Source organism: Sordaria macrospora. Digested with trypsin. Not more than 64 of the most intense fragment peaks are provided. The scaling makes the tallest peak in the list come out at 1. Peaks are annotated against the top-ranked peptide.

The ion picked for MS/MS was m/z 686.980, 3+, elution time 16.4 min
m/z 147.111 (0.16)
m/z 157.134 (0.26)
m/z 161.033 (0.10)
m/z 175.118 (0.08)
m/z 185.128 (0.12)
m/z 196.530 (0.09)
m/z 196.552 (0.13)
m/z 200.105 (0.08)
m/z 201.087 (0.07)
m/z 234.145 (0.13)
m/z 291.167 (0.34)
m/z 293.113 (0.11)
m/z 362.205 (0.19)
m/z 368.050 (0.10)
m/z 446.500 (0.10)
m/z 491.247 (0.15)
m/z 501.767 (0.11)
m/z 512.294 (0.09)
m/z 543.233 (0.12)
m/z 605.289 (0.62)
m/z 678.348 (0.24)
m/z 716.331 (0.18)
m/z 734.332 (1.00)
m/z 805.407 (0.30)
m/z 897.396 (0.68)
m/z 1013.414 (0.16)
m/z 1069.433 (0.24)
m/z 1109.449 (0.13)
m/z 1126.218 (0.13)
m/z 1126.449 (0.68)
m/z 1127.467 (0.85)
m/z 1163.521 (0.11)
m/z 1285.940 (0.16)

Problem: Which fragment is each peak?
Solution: y7 = 734.332, y8 = 897.396, y11 = 1126.449, y6 = 605.289, y3 = 291.167, b7 = 805.407, a2 = 157.134, y10 = 1069.433, y4 = 362.205, y7-H2O = 716.331, y1 = 147.111, y5 = 491.247, y11-NH3 = 1109.449, y2 = 234.145, b2 = 185.128, internal EY = 293.113, internal AQ = 200.105, internal EA = 201.087

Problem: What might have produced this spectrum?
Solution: {"LAKEYEAQGGDYENEAGSK": "99%"}

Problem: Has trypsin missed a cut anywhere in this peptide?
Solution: Yes, 1; the enzyme did not cut after K3.

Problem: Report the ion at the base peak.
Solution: m/z 734.332 represents y7, namely the last 7 residues (ENEAGSK), charge 1+.

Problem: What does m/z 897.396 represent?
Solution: Assignment for m/z 897.396: y8, i.e. the last 8 residues (YENEAGSK), charge 1+.